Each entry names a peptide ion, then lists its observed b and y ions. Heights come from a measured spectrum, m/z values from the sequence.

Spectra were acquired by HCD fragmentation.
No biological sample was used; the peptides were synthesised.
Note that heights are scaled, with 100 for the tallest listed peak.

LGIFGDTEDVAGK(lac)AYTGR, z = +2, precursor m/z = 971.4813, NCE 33
1658.766: 25 y15
1511.697: 69 y14
1454.676: 26 y13
1339.649: 51 y12
1238.601: 37 y11
1175.558: 3 b12
1109.559: 53 y10
1047.499: 1 b10
994.532: 52 y9
948.431: 7 b9
895.463: 100 y8
886.429: 1 y16^2
833.404: 2 b8
829.886: 2 y15^2
824.426: 67 y7
767.405: 12 y6
704.361: 2 b7
603.314: 4 b6
567.289: 43 y5
496.251: 27 y4
488.287: 2 b5
431.265: 3 b4
333.188: 21 y3
284.197: 32 b3
232.140: 12 y2
175.119: 25 y1
171.113: 11 b2

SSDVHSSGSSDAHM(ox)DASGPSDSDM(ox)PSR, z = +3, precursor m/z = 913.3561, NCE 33
1337.527: 33 y13
1222.500: 24 y12
1175.451: 22 y23^2
1151.463: 46 y11
1117.439: 49 b12
1106.921: 26 y22^2
1064.431: 65 y10
1063.405: 26 y21^2
1046.402: 49 b11
1007.410: 29 y9
866.329: 21 b18^2
846.833: 13 y16^2
837.818: 16 b17^2
823.325: 20 y7
758.784: 25 b15^2
708.298: 17 y6
701.270: 27 b14^2
700.290: 20 b7
627.753: 55 b13^2
613.258: 33 b6
576.235: 14 y11^2
526.226: 89 b5
506.239: 38 y4
504.209: 17 y9^2
359.204: 38 y3
290.098: 100 b3
175.119: 18 y1

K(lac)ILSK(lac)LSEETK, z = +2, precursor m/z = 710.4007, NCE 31
1219.678: 8 y10
1172.641: 1 b9
1106.594: 100 y9
993.510: 47 y8
906.478: 11 y7
706.362: 23 y6
637.348: 1 b10^2
553.801: 4 y9^2
514.324: 5 b4
506.246: 9 y4
497.259: 6 y8^2
457.781: 1 b7^2
427.292: 18 b3
414.265: 1 b6^2
314.207: 51 b2
147.113: 36 y1

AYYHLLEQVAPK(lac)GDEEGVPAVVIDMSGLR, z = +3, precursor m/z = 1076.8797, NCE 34
1972.929: 1 b17
1943.974: 1 y18
1786.865: 1 b15
1743.858: 3 y17
1686.837: 1 y16
1657.822: 1 b14
1571.810: 2 y15
1542.795: 1 b13
1485.774: 2 b12
1442.767: 3 y14
1313.725: 10 y13
1285.658: 1 b11
1256.703: 2 y12
1188.605: 23 b10
1157.635: 100 y11
1117.568: 18 b9
1060.582: 6 y10
1056.536: 1 y20^2
1036.502: 1 b18^2
1021.017: 2 y19^2
1018.499: 17 b8
989.545: 9 y9
986.968: 1 b17^2
958.457: 1 b16^2
890.476: 18 y8
872.433: 1 y17^2
791.408: 13 y7
761.398: 11 b6
743.390: 1 b12^2
678.324: 9 y6
648.314: 14 b5
594.806: 1 b10^2
579.321: 3 y11^2
563.297: 19 y5
559.287: 1 b9^2
535.230: 8 b4
509.753: 1 b8^2
445.724: 1 b7^2
432.257: 2 y4
398.171: 1 b3
345.224: 1 y3
288.203: 1 y2
235.108: 1 b2
175.119: 4 y1